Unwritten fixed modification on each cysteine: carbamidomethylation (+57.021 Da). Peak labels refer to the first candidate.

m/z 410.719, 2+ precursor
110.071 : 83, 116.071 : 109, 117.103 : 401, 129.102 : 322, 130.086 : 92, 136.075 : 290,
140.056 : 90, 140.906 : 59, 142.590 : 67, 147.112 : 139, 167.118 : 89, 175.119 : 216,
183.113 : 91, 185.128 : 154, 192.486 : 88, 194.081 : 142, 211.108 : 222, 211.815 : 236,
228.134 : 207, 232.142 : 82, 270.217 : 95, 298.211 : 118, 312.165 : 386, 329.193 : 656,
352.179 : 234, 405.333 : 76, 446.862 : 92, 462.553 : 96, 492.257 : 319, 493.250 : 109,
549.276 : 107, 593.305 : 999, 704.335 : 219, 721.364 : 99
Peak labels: immonium Y 136.075, y1 175.119, b2-NH3 211.108, b2 228.134, y2 232.142, y3-NH3 312.165, y3 329.193, y6-H2O++ 352.179, y4 492.257, y5 593.305, y6-NH3 704.335, y6 721.364
Sequence: VQTYPGR [99%]
Share of listed intensity explained: 58%
Source protein: Glycerophosphodiester phosphodiesterase, periplasmic (glpQ, P09394)
Protein positions: 129-135
Order not shown by the fragments: none

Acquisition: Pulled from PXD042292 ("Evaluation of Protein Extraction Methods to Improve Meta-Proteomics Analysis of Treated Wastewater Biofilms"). The sample was digested using trypsin. These spectra were measured on Q Exactive HF.